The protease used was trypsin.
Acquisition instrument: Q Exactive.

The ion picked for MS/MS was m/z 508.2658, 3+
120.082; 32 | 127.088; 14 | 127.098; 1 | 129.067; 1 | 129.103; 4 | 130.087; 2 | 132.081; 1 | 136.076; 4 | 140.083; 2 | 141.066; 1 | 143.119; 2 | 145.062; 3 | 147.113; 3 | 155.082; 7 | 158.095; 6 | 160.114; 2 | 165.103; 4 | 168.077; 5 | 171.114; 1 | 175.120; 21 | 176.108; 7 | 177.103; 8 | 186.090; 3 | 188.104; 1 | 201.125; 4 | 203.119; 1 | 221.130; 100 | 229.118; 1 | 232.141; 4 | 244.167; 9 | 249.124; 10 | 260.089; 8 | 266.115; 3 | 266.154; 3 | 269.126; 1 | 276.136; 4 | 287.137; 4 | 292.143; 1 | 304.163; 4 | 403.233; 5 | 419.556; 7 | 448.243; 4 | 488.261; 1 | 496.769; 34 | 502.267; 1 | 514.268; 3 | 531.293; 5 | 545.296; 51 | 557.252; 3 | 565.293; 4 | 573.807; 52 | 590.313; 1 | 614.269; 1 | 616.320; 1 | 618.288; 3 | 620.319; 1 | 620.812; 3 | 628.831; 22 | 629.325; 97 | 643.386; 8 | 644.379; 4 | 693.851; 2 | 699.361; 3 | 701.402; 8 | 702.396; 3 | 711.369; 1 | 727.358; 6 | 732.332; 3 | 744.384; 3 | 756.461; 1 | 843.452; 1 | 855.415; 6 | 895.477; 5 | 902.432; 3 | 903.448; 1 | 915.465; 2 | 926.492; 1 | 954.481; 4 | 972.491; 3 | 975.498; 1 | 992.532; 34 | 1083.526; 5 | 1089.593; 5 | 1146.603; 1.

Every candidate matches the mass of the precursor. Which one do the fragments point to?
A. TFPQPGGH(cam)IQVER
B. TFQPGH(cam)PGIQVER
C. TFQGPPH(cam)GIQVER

C, i.e. TFQGPPH(cam)GIQVER.

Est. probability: 0.90
Marked peaks: 221.130: a2 | 629.325: y11-17^2 | 573.807: y10^2 | 545.296: y9^2 | 496.769: y8^2 | 992.532: y8 | 120.082: immonium F | 628.831: y11-18^2 | 175.120: y1 | 127.088: internal GP-28 | 249.124: b2 | 701.402: y6 | 155.082: internal GP | 158.095: y1-17 | 531.293: y4 | 895.477: y7 | 1089.593: y9 | 403.233: y3 | 304.163: y2 | 276.136: internal FQ | 644.379: y5 | 565.293: y10-17^2 | 448.243: y7^2 | 201.125: internal VE-28 | 287.137: y2-17 | 186.090: internal QG | 514.268: y4-17 | 143.119: internal GI-28 | 171.114: internal GI | 488.261: y8-17^2 | 975.498: y8-17 | 229.118: internal VE | 292.143: internal PH(cam) | 1146.603: y10 | 711.369: y12^2 | 502.267: precursor-18^3